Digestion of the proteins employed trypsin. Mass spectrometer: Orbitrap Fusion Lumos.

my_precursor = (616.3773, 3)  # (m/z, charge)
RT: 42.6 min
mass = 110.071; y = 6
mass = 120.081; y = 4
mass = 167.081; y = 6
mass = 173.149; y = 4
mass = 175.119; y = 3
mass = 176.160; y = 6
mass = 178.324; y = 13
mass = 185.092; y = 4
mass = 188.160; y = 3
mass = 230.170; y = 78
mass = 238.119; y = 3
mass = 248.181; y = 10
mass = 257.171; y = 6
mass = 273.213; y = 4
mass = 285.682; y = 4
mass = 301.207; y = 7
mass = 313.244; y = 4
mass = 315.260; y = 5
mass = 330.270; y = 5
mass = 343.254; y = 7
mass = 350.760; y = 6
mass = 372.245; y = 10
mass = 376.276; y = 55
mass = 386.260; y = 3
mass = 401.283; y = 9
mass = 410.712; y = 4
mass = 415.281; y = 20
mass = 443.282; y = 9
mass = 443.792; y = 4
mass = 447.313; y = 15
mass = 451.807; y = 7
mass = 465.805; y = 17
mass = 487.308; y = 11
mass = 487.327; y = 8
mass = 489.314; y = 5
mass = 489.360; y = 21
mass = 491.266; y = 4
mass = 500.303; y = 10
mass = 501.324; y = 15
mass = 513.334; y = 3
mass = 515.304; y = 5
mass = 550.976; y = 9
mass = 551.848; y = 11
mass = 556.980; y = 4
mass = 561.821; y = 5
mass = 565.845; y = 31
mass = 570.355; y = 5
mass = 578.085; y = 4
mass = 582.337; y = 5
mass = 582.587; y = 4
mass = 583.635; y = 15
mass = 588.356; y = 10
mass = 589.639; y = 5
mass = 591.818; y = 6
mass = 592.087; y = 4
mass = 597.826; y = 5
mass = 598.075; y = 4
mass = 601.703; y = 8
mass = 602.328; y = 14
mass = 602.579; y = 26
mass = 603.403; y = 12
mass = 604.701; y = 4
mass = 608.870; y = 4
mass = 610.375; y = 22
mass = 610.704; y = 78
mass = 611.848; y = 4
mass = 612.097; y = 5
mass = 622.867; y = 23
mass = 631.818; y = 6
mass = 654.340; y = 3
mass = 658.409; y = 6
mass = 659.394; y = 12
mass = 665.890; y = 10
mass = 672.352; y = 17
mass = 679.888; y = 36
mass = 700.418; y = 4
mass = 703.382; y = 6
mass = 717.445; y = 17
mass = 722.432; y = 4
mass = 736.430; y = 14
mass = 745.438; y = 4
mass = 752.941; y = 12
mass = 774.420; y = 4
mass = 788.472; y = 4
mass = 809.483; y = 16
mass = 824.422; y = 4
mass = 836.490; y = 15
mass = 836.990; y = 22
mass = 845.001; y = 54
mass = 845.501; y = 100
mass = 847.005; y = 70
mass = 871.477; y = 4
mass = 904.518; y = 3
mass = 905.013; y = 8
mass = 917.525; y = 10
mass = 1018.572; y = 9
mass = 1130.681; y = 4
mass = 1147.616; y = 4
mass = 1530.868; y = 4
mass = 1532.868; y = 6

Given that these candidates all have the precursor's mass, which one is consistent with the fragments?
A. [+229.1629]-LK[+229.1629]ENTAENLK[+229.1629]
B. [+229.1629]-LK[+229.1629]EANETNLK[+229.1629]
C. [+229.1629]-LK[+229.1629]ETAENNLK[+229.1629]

The answer is C.

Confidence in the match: 99%
Fragment matches:
230.170	cleaved tag
315.260	a1
343.254	b1
350.760	b2 2+
376.276	y1
415.281	b3 2+
465.805	b4 2+
489.360	y2
501.324	b5 2+
565.845	b6 2+
588.356	internal-K[+229.1629]ET
603.403	y3
610.375	p-H2O 3+
610.704	p-NH3 3+
622.867	b7 2+
659.394	internal-K[+229.1629]ETA
679.888	b8 2+
700.418	y4-NH3
717.445	y4
736.430	b9 2+
752.941	y9 2+
917.525	y6
1018.572	y7
1130.681	b6
1147.616	y8